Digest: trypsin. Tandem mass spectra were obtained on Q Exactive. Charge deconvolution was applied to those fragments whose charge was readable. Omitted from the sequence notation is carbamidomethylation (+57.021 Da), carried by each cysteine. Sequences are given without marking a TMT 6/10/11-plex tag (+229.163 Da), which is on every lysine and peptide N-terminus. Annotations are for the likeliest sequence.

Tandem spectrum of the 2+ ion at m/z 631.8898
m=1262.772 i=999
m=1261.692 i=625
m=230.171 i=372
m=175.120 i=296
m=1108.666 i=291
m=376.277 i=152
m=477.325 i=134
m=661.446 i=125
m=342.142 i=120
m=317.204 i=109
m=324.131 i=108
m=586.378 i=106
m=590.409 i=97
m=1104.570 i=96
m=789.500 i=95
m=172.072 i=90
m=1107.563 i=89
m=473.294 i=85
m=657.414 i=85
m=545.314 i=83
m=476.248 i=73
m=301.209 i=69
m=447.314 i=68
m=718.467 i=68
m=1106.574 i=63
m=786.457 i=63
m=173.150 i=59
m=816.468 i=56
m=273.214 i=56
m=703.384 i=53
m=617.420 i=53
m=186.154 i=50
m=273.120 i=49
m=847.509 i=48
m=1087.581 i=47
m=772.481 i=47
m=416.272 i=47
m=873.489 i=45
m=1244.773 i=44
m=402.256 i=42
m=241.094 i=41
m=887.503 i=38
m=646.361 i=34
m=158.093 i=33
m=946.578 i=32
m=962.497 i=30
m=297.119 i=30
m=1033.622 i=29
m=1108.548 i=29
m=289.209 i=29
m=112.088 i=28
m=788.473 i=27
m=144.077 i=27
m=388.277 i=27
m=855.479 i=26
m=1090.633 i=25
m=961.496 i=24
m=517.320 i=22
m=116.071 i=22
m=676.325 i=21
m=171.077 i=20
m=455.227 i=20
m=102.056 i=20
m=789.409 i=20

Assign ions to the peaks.
| m/z | ion |
|---|---|
| 376.28 | y1 +K |
| 447.31 | y2 +A |
| 617.42 | y4 +GL |
| 718.47 | y5 +T |
| 847.51 | y6 +E |
| 946.58 | y7 +V |
| 317.20 | b1 +S |
| 416.27 | b2 +V |
| 545.31 | b3 +E |
| 646.36 | b4 +T |
| 703.38 | b5 +G |
| 816.47 | b6 +L |
| 887.50 | b7 +A |
| 289.21 | a1 |
| 388.28 | a2 |
| 517.32 | a3 |
| 788.47 | a6 |
| 1262.77 | parent |
| 102.06 | immonium E |
| 230.17 | cleaved tag |

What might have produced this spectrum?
{"SVETGLAK": "99%"}

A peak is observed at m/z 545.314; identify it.
That's b3 at m/z 545.314, in other words the first 3 residues (SVE), charge 1+.

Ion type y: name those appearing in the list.
y1, y2, y4, y5, y6 and y7.